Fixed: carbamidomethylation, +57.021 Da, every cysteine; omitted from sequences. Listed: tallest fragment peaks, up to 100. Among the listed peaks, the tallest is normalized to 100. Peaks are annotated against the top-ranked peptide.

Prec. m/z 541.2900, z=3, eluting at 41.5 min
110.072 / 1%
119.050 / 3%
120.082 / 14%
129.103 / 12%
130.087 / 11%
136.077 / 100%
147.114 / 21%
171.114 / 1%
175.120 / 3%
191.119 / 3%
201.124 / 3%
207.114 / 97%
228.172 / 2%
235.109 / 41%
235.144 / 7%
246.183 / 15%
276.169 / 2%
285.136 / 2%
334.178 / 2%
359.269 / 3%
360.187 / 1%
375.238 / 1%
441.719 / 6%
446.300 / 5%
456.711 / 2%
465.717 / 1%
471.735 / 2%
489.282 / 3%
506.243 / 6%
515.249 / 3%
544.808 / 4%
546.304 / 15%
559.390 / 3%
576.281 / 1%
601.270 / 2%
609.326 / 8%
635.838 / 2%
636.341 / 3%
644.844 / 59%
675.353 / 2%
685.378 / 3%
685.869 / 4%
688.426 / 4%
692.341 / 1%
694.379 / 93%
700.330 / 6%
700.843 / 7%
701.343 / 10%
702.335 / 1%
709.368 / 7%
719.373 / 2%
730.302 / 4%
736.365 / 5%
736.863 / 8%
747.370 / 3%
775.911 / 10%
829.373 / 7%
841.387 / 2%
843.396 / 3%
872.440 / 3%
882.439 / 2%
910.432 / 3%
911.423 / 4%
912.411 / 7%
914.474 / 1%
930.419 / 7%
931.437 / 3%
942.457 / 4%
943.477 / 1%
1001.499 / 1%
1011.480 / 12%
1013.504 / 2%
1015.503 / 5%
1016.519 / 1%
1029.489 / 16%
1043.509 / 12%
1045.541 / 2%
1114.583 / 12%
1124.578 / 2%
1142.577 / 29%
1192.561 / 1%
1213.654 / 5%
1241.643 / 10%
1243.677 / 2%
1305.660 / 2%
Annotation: 147.114 y1 +K | 246.183 y2 +V | 359.269 y3 +L | 446.300 y4 +S | 559.390 y5 +L | 688.426 y6 +E | 544.808 y9++ +RED | 609.326 y10++ +E | 644.844 y11++ +A | 694.379 y12++ +V | 775.911 y13++ +Y | 235.109 b2 +AY | 334.178 b3 +V | 129.103 y1-H2O | 130.087 y1-NH3 | 228.172 y2-H2O | 635.838 y11-H2O++ | 685.378 y12-H2O++ | 685.869 y12-NH3++ | 207.114 a2 | 171.114 internal-VA | 201.124 internal-LS | 136.077 imm. Y
Proposed sequence: AYVAEREDELSLVK - very strong
Mods: none
Theoretical neutral mass: 1620.8359 Da
Precursor mass error: +7.6 ppm
Intensity explained: 63%
Bond coverage: 11 of 13
From protein: Cytoplasmic protein NCK2 (NCK2, O43639)
Protein's organism: Homo sapiens
Neutral mass: 1620.848 Da
Apparently also in the isolation window: FAGREWYYGNVTR [z=3] - 175.120 y1 | 276.169 y2 | 375.238 y3 | 489.282 y4 | 546.304 y5 | 709.368 y6 | 910.432 b7

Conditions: Sample origin: Homo sapiens. Acquired with HCD fragmentation.